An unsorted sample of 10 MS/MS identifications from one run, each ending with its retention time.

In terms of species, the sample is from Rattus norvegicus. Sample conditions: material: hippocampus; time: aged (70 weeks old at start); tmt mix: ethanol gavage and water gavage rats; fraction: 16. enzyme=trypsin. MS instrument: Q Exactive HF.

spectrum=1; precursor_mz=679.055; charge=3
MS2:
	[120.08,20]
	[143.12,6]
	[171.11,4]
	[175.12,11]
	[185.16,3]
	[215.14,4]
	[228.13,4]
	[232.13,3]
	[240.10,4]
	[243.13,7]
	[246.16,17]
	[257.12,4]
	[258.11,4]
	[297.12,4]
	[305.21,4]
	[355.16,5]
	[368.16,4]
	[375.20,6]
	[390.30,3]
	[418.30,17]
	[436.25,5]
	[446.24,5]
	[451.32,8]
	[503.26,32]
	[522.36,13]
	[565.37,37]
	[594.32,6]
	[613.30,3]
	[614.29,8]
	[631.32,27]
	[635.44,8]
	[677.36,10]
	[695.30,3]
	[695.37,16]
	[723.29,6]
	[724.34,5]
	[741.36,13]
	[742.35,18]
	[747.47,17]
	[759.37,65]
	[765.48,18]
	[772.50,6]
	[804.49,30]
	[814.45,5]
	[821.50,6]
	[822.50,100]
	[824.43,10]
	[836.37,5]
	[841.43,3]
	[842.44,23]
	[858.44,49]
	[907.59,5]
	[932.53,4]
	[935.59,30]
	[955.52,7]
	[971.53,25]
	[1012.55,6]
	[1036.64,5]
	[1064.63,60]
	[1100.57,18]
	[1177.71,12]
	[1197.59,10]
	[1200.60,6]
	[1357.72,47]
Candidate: (+304.21)-LFLSGLELVQQGAEAR, 99%
Fragment annotation: y1 = 175.12; y2 = 246.16; y3 = 375.20; y4 = 446.24; y5 = 503.26; y6 = 631.32; y7 = 759.37; y8 = 858.44; y9 = 971.53; y10 = 1100.57; b1 = 418.30; b2 = 565.37; b4 = 765.48; b5 = 822.50; b6 = 935.59; b7 = 1064.63; b8 = 1177.71; y6-18 = 613.30; y6-17 = 614.29; y7-18 = 741.36; y7-17 = 742.35; b4-18 = 747.47; b5-18 = 804.49; a1 = 390.30; a6 = 907.59; a7 = 1036.64; int. GL-28 = 143.12; int. GL = 171.11; int. LE-28 = 215.14; int. VQ = 228.13; int. LE = 243.13; int. QQ = 257.12; immonium F = 120.08; cleaved tag = 305.21
RT (min): 97.1

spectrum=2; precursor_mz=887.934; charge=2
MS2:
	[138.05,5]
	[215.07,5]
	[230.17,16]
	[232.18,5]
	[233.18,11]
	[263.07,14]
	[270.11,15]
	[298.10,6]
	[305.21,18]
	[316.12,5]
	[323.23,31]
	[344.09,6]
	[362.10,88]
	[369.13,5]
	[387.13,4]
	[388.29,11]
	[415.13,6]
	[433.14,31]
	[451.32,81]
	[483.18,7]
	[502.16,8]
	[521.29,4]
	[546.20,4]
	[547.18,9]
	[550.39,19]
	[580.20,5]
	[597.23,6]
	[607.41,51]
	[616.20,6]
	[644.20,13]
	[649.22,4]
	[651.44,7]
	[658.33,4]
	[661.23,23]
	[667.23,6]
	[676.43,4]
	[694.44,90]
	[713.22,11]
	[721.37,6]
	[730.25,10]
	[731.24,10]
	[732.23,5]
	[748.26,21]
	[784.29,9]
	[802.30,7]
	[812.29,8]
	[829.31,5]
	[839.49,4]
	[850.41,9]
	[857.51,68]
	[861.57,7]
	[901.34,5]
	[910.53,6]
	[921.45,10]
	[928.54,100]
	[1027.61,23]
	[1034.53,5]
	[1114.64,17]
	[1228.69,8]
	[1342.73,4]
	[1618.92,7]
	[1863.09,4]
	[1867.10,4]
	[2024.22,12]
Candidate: (+42.01)-GDM(+15.99)ANNSVAYSGVK(+304.21), 99%
Fragment annotation: y1 = 451.32; y2 = 550.39; y3 = 607.41; y4 = 694.44; y5 = 857.51; y6 = 928.54; y7 = 1027.61; y8 = 1114.64; y9 = 1228.69; y10 = 1342.73; b2 = 215.07; b3 = 362.10; b4 = 433.14; b5 = 547.18; b6 = 661.23; b7 = 748.26; y4-18 = 676.43; y5-18 = 839.49; y6-18 = 910.53; b3-18 = 344.09; b4-18 = 415.13; b5-64 = 483.18; b6-64 = 597.23; b6-17 = 644.20; b7-18 = 730.25; b8-18 = 829.31; b9-17 = 901.34; int. DM(+15.99) = 263.07; int. NNS = 316.12; cleaved tag = 305.21
RT (min): 51.7

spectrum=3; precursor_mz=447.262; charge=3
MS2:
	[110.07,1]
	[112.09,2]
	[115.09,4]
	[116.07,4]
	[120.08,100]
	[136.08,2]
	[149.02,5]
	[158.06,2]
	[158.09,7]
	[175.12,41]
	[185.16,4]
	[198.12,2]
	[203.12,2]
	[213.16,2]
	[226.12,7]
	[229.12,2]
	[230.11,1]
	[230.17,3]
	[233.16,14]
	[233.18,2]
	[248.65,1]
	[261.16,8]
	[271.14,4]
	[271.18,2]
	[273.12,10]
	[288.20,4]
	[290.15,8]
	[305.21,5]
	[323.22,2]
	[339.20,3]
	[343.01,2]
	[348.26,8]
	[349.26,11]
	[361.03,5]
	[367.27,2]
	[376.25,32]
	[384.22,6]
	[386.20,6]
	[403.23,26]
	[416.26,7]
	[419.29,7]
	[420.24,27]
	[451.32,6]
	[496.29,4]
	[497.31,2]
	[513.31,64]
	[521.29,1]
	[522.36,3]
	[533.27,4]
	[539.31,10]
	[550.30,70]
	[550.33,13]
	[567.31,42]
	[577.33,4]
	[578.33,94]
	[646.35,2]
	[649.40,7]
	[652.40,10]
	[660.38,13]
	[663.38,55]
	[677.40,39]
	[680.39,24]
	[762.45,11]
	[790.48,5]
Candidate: (+304.21)-AAMVLFLDR, 99%
Fragment annotation: y1 = 175.12; y2 = 290.15; y3 = 403.23; y4 = 550.30; y5 = 663.38; y6 = 762.45; b1 = 376.25; b3 = 578.33; b4 = 677.40; b5 = 790.48; y1-17 = 158.09; y2-17 = 273.12; y3-17 = 386.20; y4-17 = 533.27; y5-17 = 646.35; a1 = 348.26; a2 = 419.29; a3 = 550.33; a4 = 649.40; int. VL-28 = 185.16; int. VL = 213.16; int. LD = 229.12; int. LF-28 = 233.16; int. LF = 261.16; immonium R-17 = 112.09; immonium F = 120.08; cleaved tag = 305.21
RT (min): 84.6

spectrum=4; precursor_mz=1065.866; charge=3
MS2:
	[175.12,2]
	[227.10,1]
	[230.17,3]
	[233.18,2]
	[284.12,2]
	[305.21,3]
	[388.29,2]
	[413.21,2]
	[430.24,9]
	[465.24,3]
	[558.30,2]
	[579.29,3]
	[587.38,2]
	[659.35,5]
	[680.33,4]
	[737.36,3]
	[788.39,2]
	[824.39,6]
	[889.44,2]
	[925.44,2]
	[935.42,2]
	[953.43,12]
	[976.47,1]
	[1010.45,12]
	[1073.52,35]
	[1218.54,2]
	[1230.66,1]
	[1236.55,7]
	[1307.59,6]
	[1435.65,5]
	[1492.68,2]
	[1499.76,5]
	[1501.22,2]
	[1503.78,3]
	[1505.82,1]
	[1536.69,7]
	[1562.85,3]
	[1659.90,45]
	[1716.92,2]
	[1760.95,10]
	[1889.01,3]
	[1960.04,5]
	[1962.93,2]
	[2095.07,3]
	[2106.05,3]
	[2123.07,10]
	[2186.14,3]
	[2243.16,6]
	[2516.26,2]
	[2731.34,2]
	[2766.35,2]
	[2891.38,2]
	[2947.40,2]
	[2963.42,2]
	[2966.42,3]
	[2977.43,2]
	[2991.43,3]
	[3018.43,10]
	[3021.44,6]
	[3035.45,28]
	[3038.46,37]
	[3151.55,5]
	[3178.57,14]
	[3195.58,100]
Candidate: (+304.21)-C(+57.02)NTGSEGPEAQTPGK(+304.21)PSTETQPGTR, 99%
Fragment annotation: y1 = 175.12; y4 = 430.24; y5 = 558.30; y6 = 659.35; y7 = 788.39; y8 = 889.44; y9 = 976.47; y10 = 1073.52; y11 = 1505.82; y12 = 1562.85; y13 = 1659.90; y14 = 1760.95; y15 = 1889.01; y16 = 1960.04; y18 = 2186.14; y19 = 2243.16; y22 = 2516.26; y24 = 2731.34; b1 = 465.24; b2 = 579.29; b3 = 680.33; b4 = 737.36; b5 = 824.39; b6 = 953.43; b7 = 1010.45; b9 = 1236.55; b10 = 1307.59; b11 = 1435.65; b12 = 1536.69; b15 = 2123.07; b21 = 2766.35; y4-17 = 413.21; b6-18 = 935.42; b9-18 = 1218.54; b15-17 = 2106.05; a6 = 925.44; a15 = 2095.07; prec = 3195.58; int. PE = 227.10; int. EGP = 284.12; int. PGK(+304.21) = 587.38; cleaved tag = 305.21
RT (min): 32.8

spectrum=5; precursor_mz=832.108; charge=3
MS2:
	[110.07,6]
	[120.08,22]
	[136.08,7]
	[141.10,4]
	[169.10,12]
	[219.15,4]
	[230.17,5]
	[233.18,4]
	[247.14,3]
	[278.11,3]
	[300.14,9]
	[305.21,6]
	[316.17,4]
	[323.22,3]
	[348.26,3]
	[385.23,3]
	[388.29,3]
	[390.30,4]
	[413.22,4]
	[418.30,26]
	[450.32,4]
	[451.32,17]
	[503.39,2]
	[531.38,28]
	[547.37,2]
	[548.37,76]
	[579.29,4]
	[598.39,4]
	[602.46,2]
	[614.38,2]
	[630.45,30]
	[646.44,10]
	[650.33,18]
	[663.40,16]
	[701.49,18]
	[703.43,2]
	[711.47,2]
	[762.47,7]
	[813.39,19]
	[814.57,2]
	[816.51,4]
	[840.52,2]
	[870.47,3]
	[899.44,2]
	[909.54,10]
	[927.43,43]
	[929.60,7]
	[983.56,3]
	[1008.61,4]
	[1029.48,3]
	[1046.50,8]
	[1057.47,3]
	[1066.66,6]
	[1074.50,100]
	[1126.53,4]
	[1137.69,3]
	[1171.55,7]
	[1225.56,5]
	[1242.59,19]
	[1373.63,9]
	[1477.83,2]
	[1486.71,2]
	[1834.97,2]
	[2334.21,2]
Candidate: (+304.21)-NC(+57.02)AYNFPAMIVFVDPK(+304.21), 99%
Fragment annotation: y1 = 451.32; y2 = 548.37; y3 = 663.40; y4 = 762.47; y5 = 909.54; y6 = 1008.61; b2 = 579.29; b3 = 650.33; b4 = 813.39; b5 = 927.43; b6 = 1074.50; b7 = 1171.55; b8 = 1242.59; b9 = 1373.63; b10 = 1486.71; b6-17 = 1057.47; b8-17 = 1225.56; a5 = 899.44; a6 = 1046.50; int. PA-28 = 141.10; int. PA = 169.10; int. VF-28 = 219.15; int. VF = 247.14; int. YN = 278.11; int. PAM = 300.14; int. FPA = 316.17; int. PAMI = 413.22; immonium F = 120.08; immonium Y = 136.08; cleaved tag = 305.21
RT (min): 98.0

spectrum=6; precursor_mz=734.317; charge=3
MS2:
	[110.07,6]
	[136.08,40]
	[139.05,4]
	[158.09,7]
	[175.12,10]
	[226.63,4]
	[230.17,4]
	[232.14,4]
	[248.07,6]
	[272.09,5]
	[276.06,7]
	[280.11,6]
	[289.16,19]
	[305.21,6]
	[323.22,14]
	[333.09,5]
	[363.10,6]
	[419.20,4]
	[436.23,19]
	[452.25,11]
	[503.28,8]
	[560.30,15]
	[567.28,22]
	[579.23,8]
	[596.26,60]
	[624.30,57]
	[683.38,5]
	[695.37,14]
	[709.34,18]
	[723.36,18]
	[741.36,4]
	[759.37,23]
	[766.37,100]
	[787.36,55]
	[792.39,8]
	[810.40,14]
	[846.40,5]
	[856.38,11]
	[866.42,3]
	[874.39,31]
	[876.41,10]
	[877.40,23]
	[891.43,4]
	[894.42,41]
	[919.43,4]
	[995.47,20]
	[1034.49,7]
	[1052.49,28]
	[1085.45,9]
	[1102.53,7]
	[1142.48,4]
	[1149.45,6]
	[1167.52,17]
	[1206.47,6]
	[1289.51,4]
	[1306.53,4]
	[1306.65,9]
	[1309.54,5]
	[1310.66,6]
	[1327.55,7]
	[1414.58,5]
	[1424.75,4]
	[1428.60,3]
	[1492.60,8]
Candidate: (+304.21)-M(+15.99)DGYSC(+57.02)DGTQGIC(+57.02)FGGR, 99%
Fragment annotation: y1 = 175.12; y2 = 232.14; y3 = 289.16; y4 = 436.23; y5 = 596.26; y6 = 709.34; y7 = 766.37; y8 = 894.42; y9 = 995.47; y10 = 1052.49; y11 = 1167.52; y12 = 1327.55; y13 = 1414.58; b1 = 452.25; b2 = 567.28; b3 = 624.30; b4 = 787.36; b5 = 874.39; b7 = 1149.45; b8 = 1206.47; b11 = 1492.60; y1-17 = 158.09; y4-17 = 419.20; y5-17 = 579.23; y8-17 = 877.40; y10-18 = 1034.49; y12-18 = 1309.54; b2-64 = 503.28; b3-64 = 560.30; b4-64 = 723.36; b5-64 = 810.40; b5-18 = 856.38; b7-64 = 1085.45; b8-64 = 1142.48; b9-18 = 1289.51; b11-64 = 1428.60; a4 = 759.37; a5 = 846.40; int. SC(+57.02) = 248.07; int. C(+57.02)D = 276.06; int. C(+57.02)DG = 333.09; int. SC(+57.02)D = 363.10; immonium Y = 136.08; cleaved tag = 305.21
RT (min): 52.3

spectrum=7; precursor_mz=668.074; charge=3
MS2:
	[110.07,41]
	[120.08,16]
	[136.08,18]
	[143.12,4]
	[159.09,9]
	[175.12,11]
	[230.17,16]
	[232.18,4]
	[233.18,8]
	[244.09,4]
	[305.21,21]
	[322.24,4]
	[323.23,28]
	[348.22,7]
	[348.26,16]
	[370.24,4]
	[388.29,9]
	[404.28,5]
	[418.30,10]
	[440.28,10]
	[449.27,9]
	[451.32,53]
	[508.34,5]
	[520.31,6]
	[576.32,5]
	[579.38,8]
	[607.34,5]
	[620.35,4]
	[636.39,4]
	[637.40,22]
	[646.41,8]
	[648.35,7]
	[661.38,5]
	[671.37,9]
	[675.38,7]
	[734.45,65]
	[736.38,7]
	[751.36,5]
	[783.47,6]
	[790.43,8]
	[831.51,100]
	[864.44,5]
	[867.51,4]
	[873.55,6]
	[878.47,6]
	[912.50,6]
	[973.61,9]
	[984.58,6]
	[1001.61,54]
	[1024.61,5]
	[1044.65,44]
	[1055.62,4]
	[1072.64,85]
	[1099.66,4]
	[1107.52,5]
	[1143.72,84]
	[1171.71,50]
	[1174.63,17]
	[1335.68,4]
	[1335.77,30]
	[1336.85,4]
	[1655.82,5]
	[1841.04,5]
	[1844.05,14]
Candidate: (+304.21)-RLEGLQAVPPWK(+304.21), 99%
Fragment annotation: y1 = 451.32; y2 = 637.40; y3 = 734.45; y4 = 831.51; b5 = 873.55; b6 = 1001.61; b7 = 1072.64; b8 = 1171.71; b6-17 = 984.58; b7-17 = 1055.62; a6 = 973.61; a7 = 1044.65; a8 = 1143.72; immonium W = 159.09; cleaved tag = 305.21
RT (min): 67.2

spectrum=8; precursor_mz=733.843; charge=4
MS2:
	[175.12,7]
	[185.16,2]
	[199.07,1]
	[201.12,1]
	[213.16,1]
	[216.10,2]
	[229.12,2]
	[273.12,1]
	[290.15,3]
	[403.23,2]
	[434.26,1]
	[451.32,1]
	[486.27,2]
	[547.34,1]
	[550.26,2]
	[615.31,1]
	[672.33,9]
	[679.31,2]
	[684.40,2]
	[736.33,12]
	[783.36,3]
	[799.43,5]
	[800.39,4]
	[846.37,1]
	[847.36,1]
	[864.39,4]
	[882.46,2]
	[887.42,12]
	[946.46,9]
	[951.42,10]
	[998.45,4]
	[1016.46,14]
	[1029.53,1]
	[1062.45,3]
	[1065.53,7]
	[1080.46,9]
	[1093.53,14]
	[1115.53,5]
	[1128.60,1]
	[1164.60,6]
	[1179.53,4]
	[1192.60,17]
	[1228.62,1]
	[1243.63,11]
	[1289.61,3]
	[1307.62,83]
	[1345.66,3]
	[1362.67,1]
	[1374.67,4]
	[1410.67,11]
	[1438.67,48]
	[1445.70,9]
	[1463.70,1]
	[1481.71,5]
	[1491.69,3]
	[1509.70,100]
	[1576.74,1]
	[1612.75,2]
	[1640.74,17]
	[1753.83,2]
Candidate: (+304.21)-ELHDM(+15.99)FVDMAMLVESQGEM(+15.99)IDR, 99%
Fragment annotation: y1 = 175.12; y2 = 290.15; y3 = 403.23; y4 = 550.26; y5 = 679.31; y6 = 736.33; y7 = 864.39; y8 = 951.42; y9 = 1080.46; y10 = 1179.53; b1 = 434.26; b2 = 547.34; b3 = 684.40; b4 = 799.43; b5 = 946.46; b6 = 1093.53; b7 = 1192.60; b8 = 1307.62; b9 = 1438.67; b10 = 1509.70; b11 = 1640.74; b12 = 1753.83; y2-17 = 273.12; y4-64 = 486.27; y5-64 = 615.31; y6-64 = 672.33; y7-64 = 800.39; y7-18 = 846.37; y7-17 = 847.36; y8-64 = 887.42; y9-64 = 1016.46; y9-18 = 1062.45; y10-64 = 1115.53; y11-64 = 1228.62; b5-64 = 882.46; b6-64 = 1029.53; b7-64 = 1128.60; b8-64 = 1243.63; b8-18 = 1289.61; b9-64 = 1374.67; b10-64 = 1445.70; b10-18 = 1491.69; b11-64 = 1576.74; a6 = 1065.53; a7 = 1164.60; a9 = 1410.67; a10 = 1481.71; a11 = 1612.75; int. LV-28 = 185.16; int. VE-28 = 201.12; int. LV = 213.16; int. SQ = 216.10; int. VE = 229.12
RT (min): 90.5

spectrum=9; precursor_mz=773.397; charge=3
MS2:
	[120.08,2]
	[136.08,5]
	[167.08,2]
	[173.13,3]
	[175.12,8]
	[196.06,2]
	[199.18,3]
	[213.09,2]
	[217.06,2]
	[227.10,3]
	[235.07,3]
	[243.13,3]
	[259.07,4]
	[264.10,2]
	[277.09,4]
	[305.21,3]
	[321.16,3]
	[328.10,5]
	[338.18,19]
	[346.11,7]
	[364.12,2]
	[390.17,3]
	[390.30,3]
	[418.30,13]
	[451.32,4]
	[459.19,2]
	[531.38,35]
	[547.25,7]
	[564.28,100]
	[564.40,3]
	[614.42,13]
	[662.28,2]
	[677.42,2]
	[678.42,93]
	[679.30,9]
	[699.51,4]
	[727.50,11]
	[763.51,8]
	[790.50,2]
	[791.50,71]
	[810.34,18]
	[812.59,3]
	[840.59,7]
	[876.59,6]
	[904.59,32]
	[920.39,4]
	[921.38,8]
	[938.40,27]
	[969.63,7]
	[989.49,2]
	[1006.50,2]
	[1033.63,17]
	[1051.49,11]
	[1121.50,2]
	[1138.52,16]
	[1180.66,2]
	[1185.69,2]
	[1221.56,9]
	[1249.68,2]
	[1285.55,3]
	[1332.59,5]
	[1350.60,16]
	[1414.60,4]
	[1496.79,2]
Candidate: (+304.21)-LLM(+15.99)LIEM(+15.99)SLQMDPEYR, 99%
Fragment annotation: y1 = 175.12; y2 = 338.18; y4 = 564.28; y5 = 679.30; y6 = 810.34; y7 = 938.40; y8 = 1051.49; y9 = 1138.52; y10 = 1285.55; y11 = 1414.60; b1 = 418.30; b2 = 531.38; b3 = 678.42; b4 = 791.50; b5 = 904.59; b6 = 1033.63; b7 = 1180.66; y2-17 = 321.16; y4-17 = 547.25; y5-17 = 662.28; y7-18 = 920.39; y7-17 = 921.38; y9-17 = 1121.50; y10-64 = 1221.56; y11-64 = 1350.60; b3-64 = 614.42; b4-64 = 727.50; b5-64 = 840.59; b6-64 = 969.63; b8-18 = 1249.68; a1 = 390.30; a4 = 763.51; a5 = 876.59; int. DP = 213.09; int. M(+15.99)S-18 = 217.06; int. PE = 227.10; int. M(+15.99)S = 235.07; int. IE = 243.13; int. EM(+15.99)-18 = 259.07; int. EM(+15.99) = 277.09; int. EM(+15.99)S-18 = 346.11; int. EM(+15.99)S = 364.12; int. IEM(+15.99) = 390.17; immonium Y = 136.08; cleaved tag = 305.21
RT (min): 105.7

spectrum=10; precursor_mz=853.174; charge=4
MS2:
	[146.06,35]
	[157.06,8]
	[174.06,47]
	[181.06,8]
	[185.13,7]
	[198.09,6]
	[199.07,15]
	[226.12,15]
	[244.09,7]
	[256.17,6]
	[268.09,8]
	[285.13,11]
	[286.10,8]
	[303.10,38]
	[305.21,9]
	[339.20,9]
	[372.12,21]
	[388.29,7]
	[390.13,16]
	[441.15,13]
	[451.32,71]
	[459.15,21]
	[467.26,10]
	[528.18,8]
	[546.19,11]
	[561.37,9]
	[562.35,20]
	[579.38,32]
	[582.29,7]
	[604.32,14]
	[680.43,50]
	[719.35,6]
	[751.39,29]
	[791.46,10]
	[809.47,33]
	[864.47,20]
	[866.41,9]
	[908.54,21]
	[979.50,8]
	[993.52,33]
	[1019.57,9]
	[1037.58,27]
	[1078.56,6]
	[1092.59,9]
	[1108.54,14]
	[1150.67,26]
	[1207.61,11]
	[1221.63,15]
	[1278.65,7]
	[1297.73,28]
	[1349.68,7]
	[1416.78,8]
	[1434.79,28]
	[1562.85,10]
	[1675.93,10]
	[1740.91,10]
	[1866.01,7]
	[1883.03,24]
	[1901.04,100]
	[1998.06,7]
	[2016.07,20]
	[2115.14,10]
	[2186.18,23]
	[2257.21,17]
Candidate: (+42.01)-MESSSSSSGSALAAVDPQLQHFIEVETQK(+304.21), 99%
Fragment annotation: y1 = 451.32; y2 = 579.38; y3 = 680.43; y4 = 809.47; y5 = 908.54; y6 = 1037.58; y7 = 1150.67; y8 = 1297.73; y9 = 1434.79; y10 = 1562.85; y11 = 1675.93; y13 = 1901.04; y14 = 2016.07; y15 = 2115.14; y16 = 2186.18; y17 = 2257.21; b1 = 174.06; b2 = 303.10; b3 = 390.13; y2-18 = 561.37; y2-17 = 562.35; y4-18 = 791.46; y6-18 = 1019.57; y9-18 = 1416.78; y13-18 = 1883.03; y14-18 = 1998.06; b3-18 = 372.12; b4-18 = 459.15; b5-18 = 546.19; a1 = 146.06; int. AL = 185.13; int. PQ = 226.12; int. ALA = 256.17; int. PQL = 339.20; int. PQLQ = 467.26; int. PQLQH = 604.32; int. PQLQHF = 751.39; cleaved tag = 305.21
RT (min): 97.1